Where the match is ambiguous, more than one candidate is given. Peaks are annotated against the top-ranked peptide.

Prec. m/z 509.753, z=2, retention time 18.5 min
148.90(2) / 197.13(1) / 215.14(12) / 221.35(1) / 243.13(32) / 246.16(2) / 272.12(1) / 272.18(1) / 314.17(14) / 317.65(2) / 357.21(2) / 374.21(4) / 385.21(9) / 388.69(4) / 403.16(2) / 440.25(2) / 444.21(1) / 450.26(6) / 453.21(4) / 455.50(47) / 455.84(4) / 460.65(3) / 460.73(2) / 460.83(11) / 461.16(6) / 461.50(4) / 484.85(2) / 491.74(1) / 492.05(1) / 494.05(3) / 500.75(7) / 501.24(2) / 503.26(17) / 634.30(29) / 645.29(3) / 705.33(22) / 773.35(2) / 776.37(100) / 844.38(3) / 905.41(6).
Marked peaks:
246.16  y2
374.21  y3
503.26  y4
634.30  y5
317.65  y5²⁺
705.33  y6
776.37  y7
388.69  y7²⁺
905.41  y8
453.21  y8²⁺
243.13  b2
314.17  b3
385.21  b4
645.29  b6
773.35  b7
844.38  b8
444.21  y8-H2O²⁺
215.14  a2
357.21  a4
500.75  prec-H2O²⁺
501.24  prec-NH3²⁺
272.12  internal EAA
403.16  internal EAAM
Possible sequences:
- IEAAMEQAR, 99%
Modifications: none
Chemical formula: C41H71N13O15S
Calculated mass: 1017.4913 Da
Explained intensity: 74%
Backbone bonds with an ion: 8 of 8
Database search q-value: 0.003
Precursor neutral mass: 1017.491 Da

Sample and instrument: Sample details: organism: Acanthamoeba castellanii; extract: acid-extracted histones. Proteins were cut into peptides with trypsin. Instrument = Orbitrap Fusion Lumos; fragmentation = CID.